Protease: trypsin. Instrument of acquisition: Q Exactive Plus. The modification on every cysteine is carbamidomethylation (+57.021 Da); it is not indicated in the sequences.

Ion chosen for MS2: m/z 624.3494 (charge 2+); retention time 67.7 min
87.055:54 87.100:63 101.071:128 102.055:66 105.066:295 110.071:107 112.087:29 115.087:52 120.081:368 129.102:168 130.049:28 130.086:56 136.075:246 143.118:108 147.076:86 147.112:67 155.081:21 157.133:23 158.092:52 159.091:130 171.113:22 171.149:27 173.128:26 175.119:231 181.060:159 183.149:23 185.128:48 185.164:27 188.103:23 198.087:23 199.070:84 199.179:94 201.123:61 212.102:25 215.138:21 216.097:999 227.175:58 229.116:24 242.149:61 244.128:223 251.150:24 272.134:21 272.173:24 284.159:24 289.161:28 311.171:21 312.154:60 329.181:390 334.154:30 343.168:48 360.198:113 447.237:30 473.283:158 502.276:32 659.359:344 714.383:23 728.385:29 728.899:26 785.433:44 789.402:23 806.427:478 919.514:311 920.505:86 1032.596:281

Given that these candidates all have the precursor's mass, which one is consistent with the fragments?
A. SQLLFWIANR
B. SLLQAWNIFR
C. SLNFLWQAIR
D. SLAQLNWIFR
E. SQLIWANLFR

Selected: A, SQLLFWIANR. Matched b and y ions by option: 10 for A, 3 for B, 2 for C, 2 for D and 6 for E.

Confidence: firm, 99%
Ion assignments: 87.055 -> imm. N | 101.071 -> imm. Q | 112.087 -> imm. R-NH3 | 120.081 -> imm. F | 157.133 -> internal IA-CO | 158.092 -> y1-NH3 | 159.091 -> imm. W | 175.119 -> y1 | 185.128 -> internal IA | 188.103 -> a2 | 198.087 -> b2-H2O | 199.070 -> b2-NH3 | 199.179 -> internal LL-CO | 216.097 -> b2 | 227.175 -> internal LL | 242.149 -> internal QL | 272.134 -> y2-NH3 | 289.161 -> y2 | 311.171 -> b3-H2O | 312.154 -> b3-NH3 | 329.181 -> b3 | 334.154 -> internal FW | 343.168 -> y3-NH3 | 360.198 -> y3 | 447.237 -> internal LFW | 473.283 -> y4 | 659.359 -> y5 | 789.402 -> y6-NH3 | 806.427 -> y6 | 919.514 -> y7 | 1032.596 -> y8